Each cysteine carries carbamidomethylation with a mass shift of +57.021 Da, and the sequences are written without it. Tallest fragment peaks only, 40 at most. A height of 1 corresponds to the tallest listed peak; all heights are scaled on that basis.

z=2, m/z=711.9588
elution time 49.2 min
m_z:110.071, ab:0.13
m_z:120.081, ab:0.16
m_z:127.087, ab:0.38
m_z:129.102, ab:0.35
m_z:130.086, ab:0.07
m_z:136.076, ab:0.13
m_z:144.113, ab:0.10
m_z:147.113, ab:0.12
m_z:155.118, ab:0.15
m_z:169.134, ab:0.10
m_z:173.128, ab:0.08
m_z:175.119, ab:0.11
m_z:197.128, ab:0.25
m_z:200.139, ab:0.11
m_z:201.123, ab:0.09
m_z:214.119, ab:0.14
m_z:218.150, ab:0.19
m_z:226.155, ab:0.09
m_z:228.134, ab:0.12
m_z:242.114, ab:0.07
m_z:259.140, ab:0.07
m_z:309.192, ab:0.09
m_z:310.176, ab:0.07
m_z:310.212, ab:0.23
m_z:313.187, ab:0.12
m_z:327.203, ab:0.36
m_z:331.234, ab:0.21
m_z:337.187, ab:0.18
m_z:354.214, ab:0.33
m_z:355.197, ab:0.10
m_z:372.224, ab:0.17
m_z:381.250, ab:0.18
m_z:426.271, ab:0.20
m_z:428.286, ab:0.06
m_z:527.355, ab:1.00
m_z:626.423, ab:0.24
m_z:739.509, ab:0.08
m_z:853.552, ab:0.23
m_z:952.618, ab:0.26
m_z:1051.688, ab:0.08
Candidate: (carb)-LSKVVNIVPVIAK
Posterior probability: 0.98
PTMs: carbamylation on the N-terminus
Chemical formula: C66H119N17O17
Protein: Septin-9 (SEPTIN9, Q9UHD8)
Location: 433-445
Measured neutral mass: 1421.903 Da
Order not fixed by the main ion series: L1-K3, P9-V10
Fragment matches: 527.355: y5, 327.203: int(VNI), 129.102: a1, 354.214: b3-H2O, 952.618: y9, 197.128: int(VP), 626.423: y6, 853.552: y8, 310.212: int(IVP), 331.234: y3, 426.271: int(VVNI), 218.150: y2, 381.250: int(PVIA), 372.224: b3, 214.119: int(VN), 313.187: int(VVN), 147.113: y1, 228.134: int(NI), 200.139: y2-H2O, 355.197: b3-NH3, 169.134: int(VP-CO), 201.123: y2-NH3, 739.509: y7, 1051.688: y10, 130.086: y1-NH3

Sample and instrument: Material from Homo sapiens was analysed. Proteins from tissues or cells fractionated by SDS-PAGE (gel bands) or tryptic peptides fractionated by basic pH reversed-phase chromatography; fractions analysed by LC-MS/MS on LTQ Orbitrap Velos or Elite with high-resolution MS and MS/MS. Sample conditions: clinical group: histologically normal; time: adult; material: CD4+ T cells; extract: SDS-PAGE gel protein fractionation; method: gel fractionation, LTQ Orbitrap Velos; fraction: 19. The proteins underwent trypsin digestion. The technique used to fragment the peptides was HCD.